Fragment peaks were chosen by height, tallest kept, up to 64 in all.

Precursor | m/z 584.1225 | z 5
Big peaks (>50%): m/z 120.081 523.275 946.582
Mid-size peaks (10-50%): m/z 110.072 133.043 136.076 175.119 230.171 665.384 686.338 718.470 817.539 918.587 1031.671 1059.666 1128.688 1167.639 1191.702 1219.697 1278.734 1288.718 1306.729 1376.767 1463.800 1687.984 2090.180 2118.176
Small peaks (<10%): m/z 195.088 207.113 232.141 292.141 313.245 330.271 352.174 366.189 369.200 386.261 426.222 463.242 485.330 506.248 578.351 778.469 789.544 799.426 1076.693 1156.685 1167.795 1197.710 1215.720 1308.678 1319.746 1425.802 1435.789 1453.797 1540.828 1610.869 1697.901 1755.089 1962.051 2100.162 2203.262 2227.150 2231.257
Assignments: 175.119 is y1 +R, 232.141 is y2 +G, 369.200 is y3 +H, 426.222 is y4 +G, 523.275 is y5 +P, 686.338 is y6 +Y, 799.426 is y7 +I, 1156.685 is y8 +K[TMT6plex], 1319.746 is y9 +Y, 1376.767 is y10 +G, 1463.800 is y11 +S, 1610.869 is y12 +F, 1697.901 is y13 +S, 718.470 is b2 +[TMT6plex]-MK[TMT6plex], 817.539 is b3 +V, 946.582 is b4 +E, 1059.666 is b5 +L, 1219.697 is b6 +C[Carbamidomethyl], 1306.729 is b7 +S, 1453.797 is b8 +F, 1540.828 is b9 +S, 2118.176 is b12 +GYK[TMT6plex], 2231.257 is b13 +I, 352.174 is y3-NH3, 506.248 is y5-NH3, 1288.718 is b7-H2O, 1435.789 is b8-H2O, 2100.162 is b12-H2O, 789.544 is a3, 918.587 is a4, 1031.671 is a5, 1191.702 is a6, 1278.734 is a7, 1425.802 is a8, 2090.180 is a12, 2203.262 is a13, 195.088 is int(GH), 292.141 is int(PGH), 578.351 is int(GYK[TMT6plex]), 665.384 is int(SGYK[TMT6plex]), 110.072 is immonium H, 120.081 is immonium F, 133.043 is immonium C(cam), 136.076 is immonium Y, 230.171 is cleaved tag
Candidate: [TMT6plex]-MK[TMT6plex]VELC[Carbamidomethyl]SFSGYK[TMT6plex]IYPGHGR
Match confidence: near certain, 99%
Modifications: a TMT 6/10/11-plex tag on the N-terminus, a TMT 6/10/11-plex tag on K2, carbamidomethylation on C6 and a TMT 6/10/11-plex tag on K12
Elemental formula: C124[13C]12H213N30[15N]3O33S2
Monoisotopic mass: 2915.5759 Da
Precursor error: +0.1 ppm
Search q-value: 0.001
Source protein: Large ribosomal subunit protein eL24 (RPL24, P83731)
Taxon: Homo sapiens
Measured neutral mass: 2915.576 Da

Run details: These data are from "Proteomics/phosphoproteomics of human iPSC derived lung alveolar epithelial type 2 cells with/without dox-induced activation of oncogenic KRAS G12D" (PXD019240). The sample is from Homo sapiens. Sample details: strain: iPSC line with NKX2-1 GFP and SFTPC tdTomato reporters; material: iPSC-derived alveolar epithelial type 2 cells; genotype: doxycycline-inducible KRAS G12D in AAVS1; extract: whole proteome; tmt mix: doxycycline vs vehicle. Digested with trypsin. These spectra were measured on Q Exactive HF-X. These are deconvoluted peaks, so an ion of higher charge, the precursor included, can appear at its 1+ m/z.